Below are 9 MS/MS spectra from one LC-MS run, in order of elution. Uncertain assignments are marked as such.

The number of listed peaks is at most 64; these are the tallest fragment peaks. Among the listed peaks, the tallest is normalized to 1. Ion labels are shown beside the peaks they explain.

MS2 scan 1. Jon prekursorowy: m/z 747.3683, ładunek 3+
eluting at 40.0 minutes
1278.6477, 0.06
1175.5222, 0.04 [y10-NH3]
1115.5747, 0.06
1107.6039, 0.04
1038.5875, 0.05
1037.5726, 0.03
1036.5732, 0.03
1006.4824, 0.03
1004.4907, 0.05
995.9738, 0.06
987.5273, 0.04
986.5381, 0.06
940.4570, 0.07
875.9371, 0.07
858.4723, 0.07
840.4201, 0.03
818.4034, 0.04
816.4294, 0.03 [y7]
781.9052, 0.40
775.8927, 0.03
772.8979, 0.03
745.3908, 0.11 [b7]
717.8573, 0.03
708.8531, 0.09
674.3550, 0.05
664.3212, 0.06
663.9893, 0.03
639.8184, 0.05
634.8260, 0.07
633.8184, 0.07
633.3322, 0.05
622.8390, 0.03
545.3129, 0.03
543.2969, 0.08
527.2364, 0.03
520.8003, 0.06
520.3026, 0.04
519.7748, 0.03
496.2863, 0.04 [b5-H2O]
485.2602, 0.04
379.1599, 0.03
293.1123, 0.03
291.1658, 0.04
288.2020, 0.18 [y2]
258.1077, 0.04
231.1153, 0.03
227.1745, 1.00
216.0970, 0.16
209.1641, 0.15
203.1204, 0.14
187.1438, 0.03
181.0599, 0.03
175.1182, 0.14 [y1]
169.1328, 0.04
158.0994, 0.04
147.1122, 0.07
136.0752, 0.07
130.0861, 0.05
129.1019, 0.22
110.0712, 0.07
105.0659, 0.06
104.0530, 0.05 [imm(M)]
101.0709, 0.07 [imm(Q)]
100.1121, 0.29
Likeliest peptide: EILGTCKMLGQM[Oxidation]TDQVADLR at M+2
Confidence in the match: very weak, 20%
Other contenders: EILGTCKM[Oxidation]LGQMTDQVADLR at M+2, very weak, 10%
Too few site-determining ions to place the modification firmly.

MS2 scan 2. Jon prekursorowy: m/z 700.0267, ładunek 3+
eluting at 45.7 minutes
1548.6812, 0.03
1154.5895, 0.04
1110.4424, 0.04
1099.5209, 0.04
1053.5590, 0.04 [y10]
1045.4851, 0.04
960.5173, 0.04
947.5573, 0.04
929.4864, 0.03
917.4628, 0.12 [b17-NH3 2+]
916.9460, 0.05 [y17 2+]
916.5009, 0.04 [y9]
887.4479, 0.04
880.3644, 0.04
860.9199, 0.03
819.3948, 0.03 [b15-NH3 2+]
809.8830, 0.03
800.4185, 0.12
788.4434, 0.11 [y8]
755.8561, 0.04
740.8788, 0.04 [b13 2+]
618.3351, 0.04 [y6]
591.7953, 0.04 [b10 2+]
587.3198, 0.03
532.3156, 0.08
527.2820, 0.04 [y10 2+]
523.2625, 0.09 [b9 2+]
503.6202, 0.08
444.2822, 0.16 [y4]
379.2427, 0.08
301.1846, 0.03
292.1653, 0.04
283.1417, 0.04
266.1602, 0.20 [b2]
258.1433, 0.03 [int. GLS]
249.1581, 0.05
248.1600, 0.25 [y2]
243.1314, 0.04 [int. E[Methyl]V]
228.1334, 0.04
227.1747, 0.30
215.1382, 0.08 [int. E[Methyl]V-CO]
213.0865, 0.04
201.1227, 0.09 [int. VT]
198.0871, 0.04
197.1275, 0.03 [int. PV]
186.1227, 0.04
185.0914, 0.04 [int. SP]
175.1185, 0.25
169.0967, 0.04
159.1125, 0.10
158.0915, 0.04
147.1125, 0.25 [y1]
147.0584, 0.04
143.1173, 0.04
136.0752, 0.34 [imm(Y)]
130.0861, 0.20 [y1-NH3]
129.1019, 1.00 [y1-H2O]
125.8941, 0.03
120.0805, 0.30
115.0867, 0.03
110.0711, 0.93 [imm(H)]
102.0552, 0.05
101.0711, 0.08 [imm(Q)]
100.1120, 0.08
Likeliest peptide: HKVYACE[Methyl]VTHQGLSSPVTK
Confidence in the match: very weak, 20%
Other contenders: HK[Methyl]VYACEVTHQGLSSPVTK, very weak, 5%
Too few site-determining ions to place the modification firmly.

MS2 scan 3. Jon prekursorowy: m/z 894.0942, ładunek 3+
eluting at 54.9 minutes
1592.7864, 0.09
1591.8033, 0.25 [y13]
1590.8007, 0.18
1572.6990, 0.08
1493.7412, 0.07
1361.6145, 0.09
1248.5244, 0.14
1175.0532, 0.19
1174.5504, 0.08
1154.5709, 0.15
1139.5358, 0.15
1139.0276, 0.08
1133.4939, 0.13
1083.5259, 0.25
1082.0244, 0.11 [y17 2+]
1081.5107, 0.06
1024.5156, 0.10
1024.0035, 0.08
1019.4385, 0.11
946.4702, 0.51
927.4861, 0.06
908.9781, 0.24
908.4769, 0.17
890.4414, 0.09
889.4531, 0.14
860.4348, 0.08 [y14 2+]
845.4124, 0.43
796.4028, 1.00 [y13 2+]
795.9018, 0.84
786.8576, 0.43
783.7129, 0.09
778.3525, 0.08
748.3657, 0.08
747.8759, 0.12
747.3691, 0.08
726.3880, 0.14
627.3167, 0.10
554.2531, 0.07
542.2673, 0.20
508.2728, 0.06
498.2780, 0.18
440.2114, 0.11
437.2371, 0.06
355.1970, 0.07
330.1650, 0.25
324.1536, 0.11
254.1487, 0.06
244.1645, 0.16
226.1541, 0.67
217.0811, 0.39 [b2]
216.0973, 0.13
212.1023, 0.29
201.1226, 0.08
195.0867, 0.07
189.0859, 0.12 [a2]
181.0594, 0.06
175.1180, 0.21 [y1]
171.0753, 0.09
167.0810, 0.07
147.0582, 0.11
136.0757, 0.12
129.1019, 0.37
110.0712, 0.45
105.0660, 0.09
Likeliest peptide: ESEAVEWQQKAQM[Oxidation]VQEDLEKTR at M+2
Confidence in the match: weak, 40%
Other contenders: none found

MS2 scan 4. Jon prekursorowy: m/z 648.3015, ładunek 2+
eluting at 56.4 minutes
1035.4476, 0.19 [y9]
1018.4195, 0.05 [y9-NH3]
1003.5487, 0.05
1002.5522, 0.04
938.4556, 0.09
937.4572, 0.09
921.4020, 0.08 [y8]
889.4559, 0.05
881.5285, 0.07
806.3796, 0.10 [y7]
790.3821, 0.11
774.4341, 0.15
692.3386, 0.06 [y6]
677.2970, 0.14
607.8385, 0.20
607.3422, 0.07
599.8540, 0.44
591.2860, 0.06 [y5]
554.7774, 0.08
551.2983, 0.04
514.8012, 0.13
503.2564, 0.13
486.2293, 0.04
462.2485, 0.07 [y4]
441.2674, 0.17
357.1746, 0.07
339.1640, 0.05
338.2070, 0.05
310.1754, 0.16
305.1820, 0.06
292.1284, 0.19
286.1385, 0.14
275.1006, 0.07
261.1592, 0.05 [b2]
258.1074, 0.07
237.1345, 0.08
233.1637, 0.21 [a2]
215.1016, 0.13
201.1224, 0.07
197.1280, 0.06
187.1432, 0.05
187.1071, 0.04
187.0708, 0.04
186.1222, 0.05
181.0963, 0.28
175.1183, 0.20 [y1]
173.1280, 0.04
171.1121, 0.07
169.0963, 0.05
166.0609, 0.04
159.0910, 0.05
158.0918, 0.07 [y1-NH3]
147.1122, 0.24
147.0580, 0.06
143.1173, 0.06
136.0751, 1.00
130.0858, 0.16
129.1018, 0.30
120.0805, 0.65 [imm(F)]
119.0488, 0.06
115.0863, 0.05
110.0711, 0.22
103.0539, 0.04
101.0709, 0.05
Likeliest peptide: LFNDNTECLAR
Confidence in the match: very strong, 98%
Other contenders: none found
Modified residues: none; Bond coverage: 7 of 10; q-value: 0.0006; Protein's organism: Homo sapiens

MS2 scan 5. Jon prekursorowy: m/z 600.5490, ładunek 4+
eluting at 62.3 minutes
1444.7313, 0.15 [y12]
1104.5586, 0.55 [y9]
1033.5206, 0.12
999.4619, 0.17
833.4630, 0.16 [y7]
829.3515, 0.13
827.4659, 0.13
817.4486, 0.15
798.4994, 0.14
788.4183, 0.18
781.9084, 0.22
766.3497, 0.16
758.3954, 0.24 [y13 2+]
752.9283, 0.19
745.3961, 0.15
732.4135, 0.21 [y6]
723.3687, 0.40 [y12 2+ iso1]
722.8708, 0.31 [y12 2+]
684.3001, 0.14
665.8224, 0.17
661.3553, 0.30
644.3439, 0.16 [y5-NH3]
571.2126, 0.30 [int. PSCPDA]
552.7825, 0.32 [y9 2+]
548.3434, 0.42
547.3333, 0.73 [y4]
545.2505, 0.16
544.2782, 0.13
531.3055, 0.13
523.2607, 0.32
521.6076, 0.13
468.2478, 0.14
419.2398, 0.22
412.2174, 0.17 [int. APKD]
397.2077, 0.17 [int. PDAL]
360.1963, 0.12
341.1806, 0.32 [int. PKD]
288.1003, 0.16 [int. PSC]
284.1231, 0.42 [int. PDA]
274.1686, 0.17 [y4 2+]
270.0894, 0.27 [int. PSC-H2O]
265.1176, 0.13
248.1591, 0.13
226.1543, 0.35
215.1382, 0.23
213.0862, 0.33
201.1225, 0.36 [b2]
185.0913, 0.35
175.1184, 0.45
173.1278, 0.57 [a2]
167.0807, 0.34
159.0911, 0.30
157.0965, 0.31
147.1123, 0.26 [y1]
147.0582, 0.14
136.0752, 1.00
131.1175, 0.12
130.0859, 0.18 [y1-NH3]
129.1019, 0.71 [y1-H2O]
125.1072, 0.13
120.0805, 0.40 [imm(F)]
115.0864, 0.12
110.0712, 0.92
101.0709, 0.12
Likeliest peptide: LSPSCPDALAPKDPC[Propionamide]TANPFRK
Confidence in the match: weak, 40%
Other contenders: none found

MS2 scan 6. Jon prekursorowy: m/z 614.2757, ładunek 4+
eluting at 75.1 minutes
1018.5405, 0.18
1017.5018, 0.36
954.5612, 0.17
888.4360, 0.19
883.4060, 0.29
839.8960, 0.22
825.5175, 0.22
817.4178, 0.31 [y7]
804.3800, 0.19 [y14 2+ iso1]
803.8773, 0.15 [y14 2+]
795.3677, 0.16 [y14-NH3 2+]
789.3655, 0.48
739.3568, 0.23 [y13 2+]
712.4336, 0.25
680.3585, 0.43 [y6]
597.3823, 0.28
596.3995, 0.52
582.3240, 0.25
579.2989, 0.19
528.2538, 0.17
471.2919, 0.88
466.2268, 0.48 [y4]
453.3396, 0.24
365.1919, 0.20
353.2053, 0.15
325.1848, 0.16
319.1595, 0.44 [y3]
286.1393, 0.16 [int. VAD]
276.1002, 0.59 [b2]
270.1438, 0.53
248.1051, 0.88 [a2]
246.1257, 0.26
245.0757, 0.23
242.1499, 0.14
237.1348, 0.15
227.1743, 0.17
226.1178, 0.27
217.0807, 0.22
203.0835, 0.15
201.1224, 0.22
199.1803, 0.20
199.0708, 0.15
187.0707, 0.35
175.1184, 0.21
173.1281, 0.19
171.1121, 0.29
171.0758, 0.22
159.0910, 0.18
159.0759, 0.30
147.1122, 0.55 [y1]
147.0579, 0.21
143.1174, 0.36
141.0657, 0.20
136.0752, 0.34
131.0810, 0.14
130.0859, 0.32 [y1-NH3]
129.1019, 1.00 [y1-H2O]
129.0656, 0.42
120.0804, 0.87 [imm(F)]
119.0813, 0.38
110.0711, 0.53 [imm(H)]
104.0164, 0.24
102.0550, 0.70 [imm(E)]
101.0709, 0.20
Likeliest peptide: TC[Propionamide]VADESAENCDKSLHTLFGDK
Confidence in the match: weak, 40%
Other contenders: none found

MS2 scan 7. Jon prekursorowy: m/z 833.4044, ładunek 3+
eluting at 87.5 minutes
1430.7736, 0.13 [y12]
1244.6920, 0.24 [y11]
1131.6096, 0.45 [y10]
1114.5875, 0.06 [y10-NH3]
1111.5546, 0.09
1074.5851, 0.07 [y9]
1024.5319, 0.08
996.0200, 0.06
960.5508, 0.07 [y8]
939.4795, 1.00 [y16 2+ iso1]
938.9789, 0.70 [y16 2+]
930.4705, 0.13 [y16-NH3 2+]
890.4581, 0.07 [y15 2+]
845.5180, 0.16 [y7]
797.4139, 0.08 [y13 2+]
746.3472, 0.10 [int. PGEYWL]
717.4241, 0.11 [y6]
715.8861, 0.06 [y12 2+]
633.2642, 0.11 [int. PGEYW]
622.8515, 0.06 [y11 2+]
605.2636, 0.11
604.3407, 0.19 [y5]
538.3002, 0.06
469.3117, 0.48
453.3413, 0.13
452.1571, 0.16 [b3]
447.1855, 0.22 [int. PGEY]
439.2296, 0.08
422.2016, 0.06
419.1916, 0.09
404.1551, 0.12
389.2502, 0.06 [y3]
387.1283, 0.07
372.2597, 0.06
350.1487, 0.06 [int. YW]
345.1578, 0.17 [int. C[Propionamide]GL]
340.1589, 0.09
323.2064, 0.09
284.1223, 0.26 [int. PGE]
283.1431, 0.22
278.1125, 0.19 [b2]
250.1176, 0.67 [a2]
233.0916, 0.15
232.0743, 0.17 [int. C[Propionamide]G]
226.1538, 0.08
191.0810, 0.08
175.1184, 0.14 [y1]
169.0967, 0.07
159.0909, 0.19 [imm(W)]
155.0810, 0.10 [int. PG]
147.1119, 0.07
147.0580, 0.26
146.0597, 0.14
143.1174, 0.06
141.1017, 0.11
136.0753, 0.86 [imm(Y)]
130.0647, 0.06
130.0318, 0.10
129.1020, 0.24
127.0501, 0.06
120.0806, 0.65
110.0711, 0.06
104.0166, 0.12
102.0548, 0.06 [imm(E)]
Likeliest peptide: NYC[Propionamide]GLPGEYWLGNDKISQLTR
Confidence in the match: strong, 90%
Other contenders: none found
Modified residues: propionamide on C3; Bond coverage: 15 of 20; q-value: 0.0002; Protein's organism: Homo sapiens

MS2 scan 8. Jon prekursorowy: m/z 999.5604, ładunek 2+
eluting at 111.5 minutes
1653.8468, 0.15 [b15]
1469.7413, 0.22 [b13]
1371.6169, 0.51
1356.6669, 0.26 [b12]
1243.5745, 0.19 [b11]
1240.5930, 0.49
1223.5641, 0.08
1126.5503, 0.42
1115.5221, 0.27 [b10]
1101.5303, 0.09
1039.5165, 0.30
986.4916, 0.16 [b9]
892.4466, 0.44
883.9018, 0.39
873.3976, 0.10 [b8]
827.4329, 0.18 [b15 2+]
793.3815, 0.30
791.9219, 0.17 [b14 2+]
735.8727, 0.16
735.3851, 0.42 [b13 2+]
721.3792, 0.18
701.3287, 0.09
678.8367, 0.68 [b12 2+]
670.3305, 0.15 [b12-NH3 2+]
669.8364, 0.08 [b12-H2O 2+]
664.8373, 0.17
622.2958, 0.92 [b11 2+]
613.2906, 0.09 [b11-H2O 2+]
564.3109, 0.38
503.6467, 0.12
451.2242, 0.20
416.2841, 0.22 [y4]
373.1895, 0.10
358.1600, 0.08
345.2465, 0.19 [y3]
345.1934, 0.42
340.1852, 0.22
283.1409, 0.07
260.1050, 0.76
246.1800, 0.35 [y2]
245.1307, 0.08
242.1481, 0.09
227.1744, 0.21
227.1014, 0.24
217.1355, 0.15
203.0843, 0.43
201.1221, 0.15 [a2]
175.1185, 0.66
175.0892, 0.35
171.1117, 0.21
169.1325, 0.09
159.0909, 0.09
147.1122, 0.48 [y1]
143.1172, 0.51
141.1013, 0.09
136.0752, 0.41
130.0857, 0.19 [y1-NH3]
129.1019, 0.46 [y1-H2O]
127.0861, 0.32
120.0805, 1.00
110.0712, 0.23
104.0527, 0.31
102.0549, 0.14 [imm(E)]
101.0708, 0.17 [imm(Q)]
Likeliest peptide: IDRETSGNLEQLLLAVVK
Confidence in the match: very strong, 99%
Other contenders: none found
Modified residues: none; Bond coverage: 10 of 17; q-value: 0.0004; Protein's organism: Homo sapiens

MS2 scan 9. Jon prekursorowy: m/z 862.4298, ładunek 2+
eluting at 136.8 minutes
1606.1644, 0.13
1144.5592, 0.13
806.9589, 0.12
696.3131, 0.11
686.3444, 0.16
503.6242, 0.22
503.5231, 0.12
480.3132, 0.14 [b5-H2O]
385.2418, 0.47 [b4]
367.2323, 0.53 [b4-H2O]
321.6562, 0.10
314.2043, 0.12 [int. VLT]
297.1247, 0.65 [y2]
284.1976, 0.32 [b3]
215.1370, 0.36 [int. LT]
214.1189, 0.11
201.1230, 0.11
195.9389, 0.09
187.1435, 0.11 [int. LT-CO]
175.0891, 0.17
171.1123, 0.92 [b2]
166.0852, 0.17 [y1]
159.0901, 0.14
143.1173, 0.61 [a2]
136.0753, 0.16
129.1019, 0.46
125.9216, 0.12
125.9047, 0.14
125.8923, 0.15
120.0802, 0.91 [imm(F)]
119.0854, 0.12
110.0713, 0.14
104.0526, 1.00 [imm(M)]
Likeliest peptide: AVLTIDEKGTEAAGAMF
Confidence in the match: strong, 90%
Other contenders: none found
Modified residues: none; Bond coverage: 5 of 16; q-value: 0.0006; Protein's organism: Homo sapiens

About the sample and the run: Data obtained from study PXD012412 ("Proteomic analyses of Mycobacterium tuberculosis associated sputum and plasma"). Organisms in this study: Mycobacterium tuberculosis and Homo sapiens. Recorded for this sample: extract: FASP tryptic digest. Proteolysis: trypsin. Spectra from Q Exactive, fragmentation method HCD.